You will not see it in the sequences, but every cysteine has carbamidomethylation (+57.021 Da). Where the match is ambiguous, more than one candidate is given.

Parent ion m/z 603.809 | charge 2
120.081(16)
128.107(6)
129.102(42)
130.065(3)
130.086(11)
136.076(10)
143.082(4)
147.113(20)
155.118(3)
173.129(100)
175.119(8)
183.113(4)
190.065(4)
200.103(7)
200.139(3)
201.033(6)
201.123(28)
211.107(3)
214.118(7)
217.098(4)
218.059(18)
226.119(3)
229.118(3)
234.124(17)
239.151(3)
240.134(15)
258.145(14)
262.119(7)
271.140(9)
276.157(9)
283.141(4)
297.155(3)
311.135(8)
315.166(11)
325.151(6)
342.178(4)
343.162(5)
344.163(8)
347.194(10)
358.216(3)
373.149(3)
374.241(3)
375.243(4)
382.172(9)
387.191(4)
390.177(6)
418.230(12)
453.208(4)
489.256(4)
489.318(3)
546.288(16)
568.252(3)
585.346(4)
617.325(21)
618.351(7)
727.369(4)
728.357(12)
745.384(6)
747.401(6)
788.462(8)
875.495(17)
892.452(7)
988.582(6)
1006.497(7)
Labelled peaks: 147.113 -> y1; 276.157 -> y2; 347.194 -> y3; 418.230 -> y4; 546.288 -> y6; 617.325 -> y7; 745.384 -> y8; 892.452 -> y9; 1006.497 -> y10; 201.123 -> b2; 315.166 -> b3; 129.102 -> y1-H2O; 130.086 -> y1-NH3; 258.145 -> y2-H2O; 727.369 -> y8-H2O; 728.357 -> y8-NH3; 183.113 -> b2-H2O; 297.155 -> b3-H2O; 173.129 -> a2; 143.082 -> int. AA; 200.103 -> int. QA; 214.118 -> int. VN; 234.124 -> int. NF-CO; 262.119 -> int. NF; 271.140 -> int. AGAA; 343.162 -> int. AAAE; 390.177 -> int. NFQ; 120.081 -> immonium F
Candidate peptides:
* TVNFQAGAAAEK (confidence 0.99)
PTMs: none
Molecular formula: C52H83N15O18
Intensity explained: 66%
Source protein: Adenylate cyclase, putative (TDE_1986, Q73L79)
Species: Treponema denticola
Precursor neutral mass: 1205.603 Da

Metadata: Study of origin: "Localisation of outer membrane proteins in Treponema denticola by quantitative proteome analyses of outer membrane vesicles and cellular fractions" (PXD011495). organism=Treponema denticola ATCC 35405. Digestion enzyme: trypsin. The mass spectrometer was Q Exactive.